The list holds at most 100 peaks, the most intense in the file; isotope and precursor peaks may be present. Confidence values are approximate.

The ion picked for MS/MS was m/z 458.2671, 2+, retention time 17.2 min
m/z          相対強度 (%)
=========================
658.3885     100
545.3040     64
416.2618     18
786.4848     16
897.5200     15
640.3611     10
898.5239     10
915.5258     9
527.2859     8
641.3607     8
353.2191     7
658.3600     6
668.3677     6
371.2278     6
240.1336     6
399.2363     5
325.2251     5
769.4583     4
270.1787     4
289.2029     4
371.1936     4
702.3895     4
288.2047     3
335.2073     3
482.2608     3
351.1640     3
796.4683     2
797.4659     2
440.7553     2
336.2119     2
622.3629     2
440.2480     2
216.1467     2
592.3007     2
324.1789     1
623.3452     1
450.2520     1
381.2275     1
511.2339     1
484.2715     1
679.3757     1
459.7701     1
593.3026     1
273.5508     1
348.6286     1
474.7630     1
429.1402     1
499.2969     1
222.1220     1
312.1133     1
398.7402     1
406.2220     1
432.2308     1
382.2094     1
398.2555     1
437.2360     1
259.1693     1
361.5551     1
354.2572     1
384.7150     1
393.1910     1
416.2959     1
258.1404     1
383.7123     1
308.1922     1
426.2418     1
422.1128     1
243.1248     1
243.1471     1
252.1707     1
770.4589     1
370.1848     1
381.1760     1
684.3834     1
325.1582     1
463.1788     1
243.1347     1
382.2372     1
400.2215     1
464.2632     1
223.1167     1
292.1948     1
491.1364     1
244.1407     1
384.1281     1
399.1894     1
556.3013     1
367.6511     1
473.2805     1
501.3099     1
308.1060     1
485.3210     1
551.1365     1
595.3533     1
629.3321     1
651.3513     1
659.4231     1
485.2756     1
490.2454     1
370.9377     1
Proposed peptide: EKLEQLR
Certainty: almost certain
Molecular formula: C39H70N12O13 | Share of listed intensity explained: 61% | Species: Caulobacter vibrioides | Neutral mass: 914.520 Da | Order not shown by the fragments: L6-R7
Fragment ions: 240.13 b2-H2O, 243.13 int. LE, 288.20 y2, 353.22 b3-H2O, 371.19 int. LEQ, 371.23 b3, 399.24 y3-NH3, 416.26 y3, 482.26 b4-H2O, 545.30 y4, 658.39 y5, 769.46 y6-NH3, 770.46 y6-NH3 13C, 786.48 y6, 915.53 p

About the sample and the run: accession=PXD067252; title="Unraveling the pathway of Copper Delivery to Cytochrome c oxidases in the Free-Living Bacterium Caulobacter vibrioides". Taxonomy: Caulobacter vibrioides NA1000. Conditions of this sample: strain: NA1000; material: whole cells. Peptides were produced with trypsin as the protease. Acquisition was done on timsTOF Pro.